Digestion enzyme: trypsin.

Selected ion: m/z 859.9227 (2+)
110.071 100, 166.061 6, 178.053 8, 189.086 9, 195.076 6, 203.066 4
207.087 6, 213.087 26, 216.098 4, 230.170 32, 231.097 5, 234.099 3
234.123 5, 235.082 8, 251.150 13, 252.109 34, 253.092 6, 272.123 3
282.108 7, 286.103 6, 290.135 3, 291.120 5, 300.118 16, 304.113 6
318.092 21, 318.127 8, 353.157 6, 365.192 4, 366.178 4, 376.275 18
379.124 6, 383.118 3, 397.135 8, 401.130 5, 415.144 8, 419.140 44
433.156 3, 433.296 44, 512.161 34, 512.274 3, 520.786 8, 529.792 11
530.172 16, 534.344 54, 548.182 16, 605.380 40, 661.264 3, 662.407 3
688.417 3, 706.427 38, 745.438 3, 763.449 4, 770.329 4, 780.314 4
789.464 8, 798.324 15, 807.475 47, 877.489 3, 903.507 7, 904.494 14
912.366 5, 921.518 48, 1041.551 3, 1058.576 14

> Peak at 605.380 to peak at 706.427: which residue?
A gap of 101.047 fits threonine (T), residue mass 101.048.

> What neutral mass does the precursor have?
Applying (m/z − 1.00728) × 2 yields 1717.831 Da.

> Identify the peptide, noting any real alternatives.
[Acetyl]-STSDDIHNTTATGK[TMT6plex]
Match confidence: 0.99

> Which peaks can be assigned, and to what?
110.07 = immonium H, 189.09 = internal TS, 203.07 = internal SD, 213.09 = b2-H2O, 216.10 = internal NT, 230.17 = whole tag, 231.10 = b2, 251.15 = internal IH, 252.11 = internal HN, 286.10 = internal TSD-H2O, 290.14 = a3, 300.12 = b3-H2O, 304.11 = internal TSD, 318.09 = internal SDD, 318.13 = b3, 353.16 = internal HNT, 365.19 = internal IHN, 366.18 = internal DIH, 376.28 = y1, 415.14 = b4-H2O, 419.14 = internal TSDD, 433.16 = b4, 433.30 = y2, 520.79 = y8-H2O^2, 529.79 = y8^2, 530.17 = b5-H2O, 534.34 = y3, 548.18 = b5, 605.38 = y4, 661.26 = b6, 688.42 = y5-H2O, 706.43 = y5, 770.33 = a7, 780.31 = b7-H2O, 789.46 = y6-H2O, 798.32 = b7, 807.48 = y6, 903.51 = y7-H2O, 904.49 = y7-NH3, 912.37 = b8, 921.52 = y7, 1041.55 = y8-NH3, 1058.58 = y8

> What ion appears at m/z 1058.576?
The peak at m/z 1058.576 comes from y8, that is, the last 8 residues (HNTTATGK), charge 1+.

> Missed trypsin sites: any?
None were missed.

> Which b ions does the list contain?
b2, b3, b4, b5, b6, b7 and b8.

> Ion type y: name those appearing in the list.
y1, y2, y3, y4, y5, y6, y7 and y8.